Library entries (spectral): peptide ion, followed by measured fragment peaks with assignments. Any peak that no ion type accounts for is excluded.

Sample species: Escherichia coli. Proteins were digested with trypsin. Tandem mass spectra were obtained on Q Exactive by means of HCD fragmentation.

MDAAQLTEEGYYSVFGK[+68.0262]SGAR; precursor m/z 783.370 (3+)
(101.07 8%) = Q immonium
(102.06 7%) = E immonium
(104.05 7%) = M immonium
(120.08 38%) = F immonium
(136.08 100%) = Y immonium
(175.12 16%) = y1+
(187.07 5%) = internal DA
(247.07 9%) = b2+
(303.18 9%) = y3+
(318.11 11%) = b3+
(373.19 5%) = y4-NH3+
(389.15 5%) = b4+
(390.21 20%) = y4+
(395.71 6%) = y7++
(517.21 5%) = b5+
(586.33 8%) = y5+
(630.29 6%) = b6+
(643.35 49%) = y6+
(790.42 64%) = y7+
(889.49 13%) = y8+
(976.52 24%) = y9+
(1139.59 10%) = y10+
Certainty: almost certain, 99%